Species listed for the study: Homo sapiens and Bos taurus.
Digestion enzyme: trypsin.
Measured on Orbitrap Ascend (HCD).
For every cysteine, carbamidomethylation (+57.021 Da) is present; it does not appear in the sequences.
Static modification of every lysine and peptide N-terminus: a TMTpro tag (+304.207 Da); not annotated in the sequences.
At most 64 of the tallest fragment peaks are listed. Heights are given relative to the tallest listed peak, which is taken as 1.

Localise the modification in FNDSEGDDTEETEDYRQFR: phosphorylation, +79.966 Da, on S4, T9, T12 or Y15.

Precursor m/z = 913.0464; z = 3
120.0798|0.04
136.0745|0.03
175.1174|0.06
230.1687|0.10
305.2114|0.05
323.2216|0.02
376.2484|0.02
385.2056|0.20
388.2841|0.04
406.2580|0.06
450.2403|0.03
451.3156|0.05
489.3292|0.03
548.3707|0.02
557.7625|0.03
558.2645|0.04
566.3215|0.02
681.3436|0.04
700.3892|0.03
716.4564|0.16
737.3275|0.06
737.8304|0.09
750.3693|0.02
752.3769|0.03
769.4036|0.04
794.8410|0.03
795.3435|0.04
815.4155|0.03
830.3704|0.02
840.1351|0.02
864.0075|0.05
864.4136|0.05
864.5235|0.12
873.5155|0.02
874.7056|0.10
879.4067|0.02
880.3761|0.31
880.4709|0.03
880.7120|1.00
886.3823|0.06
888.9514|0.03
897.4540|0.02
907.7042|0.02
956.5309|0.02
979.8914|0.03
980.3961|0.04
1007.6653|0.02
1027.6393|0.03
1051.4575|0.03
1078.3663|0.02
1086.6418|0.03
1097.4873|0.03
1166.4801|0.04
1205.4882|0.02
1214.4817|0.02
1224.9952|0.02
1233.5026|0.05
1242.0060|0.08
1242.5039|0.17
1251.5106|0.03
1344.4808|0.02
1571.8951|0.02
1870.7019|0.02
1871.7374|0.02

When tested against y11^2 at 737.3275 and y12^2 at 794.8410, the placement at S4 holds and the placement at T9 does not. S4 accounts for y8^2 at 557.7625, y11^2 at 737.3275 and y12^2 at 794.8410, which T12 cannot do. Fits S4, not Y15: y5^2 at 385.2056, y11^2 at 737.3275 and y5 at 769.4036. Site = S4; peptide = FNDS[Phospho]EGDDTEETEDYRQFR.

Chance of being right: 99%
Fragment assignments: 880.3761 parent-H3PO4^3, 385.2056 y5^2, 737.8304 y11^2 isotope, 737.3275 y11^2, 175.1174 y1, 305.2114 intact tag, 681.3436 b3, 795.3435 y12^2 isotope, 980.3961 y16-H3PO4^2 isotope, 1166.4801 b8-H3PO4, 120.0798 immonium F, 769.4036 y5, 1097.4873 y8-NH3, 794.8410 y12^2, 1051.4575 b7-H3PO4, 979.8914 y16-H3PO4^2, 752.3769 y5-NH3, 136.0745 immonium Y, 450.2403 y3, 557.7625 y8^2, 750.3693 b4-H3PO4, 1871.7374 y15-H2O, 566.3215 b2, 879.4067 b5-H3PO4